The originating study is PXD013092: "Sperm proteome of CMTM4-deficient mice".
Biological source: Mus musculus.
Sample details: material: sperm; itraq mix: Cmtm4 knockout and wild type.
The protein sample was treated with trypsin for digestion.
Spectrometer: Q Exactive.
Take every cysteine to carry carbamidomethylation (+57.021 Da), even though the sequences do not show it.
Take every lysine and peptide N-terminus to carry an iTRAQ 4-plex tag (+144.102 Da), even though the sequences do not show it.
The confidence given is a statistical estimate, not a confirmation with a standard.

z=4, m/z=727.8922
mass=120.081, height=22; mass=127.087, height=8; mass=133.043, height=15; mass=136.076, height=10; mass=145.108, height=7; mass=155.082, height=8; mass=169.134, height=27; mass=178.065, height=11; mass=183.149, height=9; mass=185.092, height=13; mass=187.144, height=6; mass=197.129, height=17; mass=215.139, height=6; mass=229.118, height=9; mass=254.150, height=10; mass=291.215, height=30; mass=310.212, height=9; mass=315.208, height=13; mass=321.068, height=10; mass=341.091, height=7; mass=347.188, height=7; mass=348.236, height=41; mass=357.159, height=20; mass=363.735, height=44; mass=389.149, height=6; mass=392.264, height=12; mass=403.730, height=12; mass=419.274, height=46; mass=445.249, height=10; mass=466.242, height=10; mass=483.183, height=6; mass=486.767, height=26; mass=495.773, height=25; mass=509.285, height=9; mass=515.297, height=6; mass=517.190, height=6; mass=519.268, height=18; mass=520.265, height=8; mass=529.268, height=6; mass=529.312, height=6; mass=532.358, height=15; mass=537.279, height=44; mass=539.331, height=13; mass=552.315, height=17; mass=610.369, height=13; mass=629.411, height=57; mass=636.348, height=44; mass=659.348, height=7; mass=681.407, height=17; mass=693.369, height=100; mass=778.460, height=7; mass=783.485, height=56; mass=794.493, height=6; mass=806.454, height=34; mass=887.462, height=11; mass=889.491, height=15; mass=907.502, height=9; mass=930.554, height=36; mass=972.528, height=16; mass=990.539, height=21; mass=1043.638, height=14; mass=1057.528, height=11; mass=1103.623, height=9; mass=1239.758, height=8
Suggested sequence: FSSAVGLTTIVECCPVLFGPPLAGK
How sure: 99%
Bond coverage: 16 of 24 | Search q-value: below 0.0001 | Protein match: Monocarboxylate transporter 2 (Slc16a7, O70451) | Protein positions: 370-394 | Organism: Mus musculus | Neutral mass: 2907.540 Da
Peak labels: {"693.37": "b6", "629.41": "y5", "783.49": "y7", "419.27": "y3", "636.35": "b5", "363.74": "y6 2+", "537.28": "b4", "348.24": "y2", "930.55": "y8", "806.45": "b7", "291.22": "y1", "169.13": "internal PV-CO", "120.08": "imm. F", "990.54": "b9-H2O", "357.16": "internal CPV", "519.27": "b4-H2O", "197.13": "internal PV", "133.04": "imm. C(cam)", "532.36": "y4", "889.49": "b8-H2O", "1043.64": "y9", "315.21": "y5 2+", "321.07": "internal CC", "466.24": "b3", "310.21": "internal PVL", "1103.62": "b10-H2O", "229.12": "internal VE", "509.29": "a4", "907.50": "b8", "155.08": "internal GP", "127.09": "internal GP-CO", "1239.76": "y11", "145.11": "tag ion", "778.46": "a7", "187.14": "internal LT-CO", "389.15": "internal VEC", "215.14": "internal LT", "517.19": "internal CCPV"}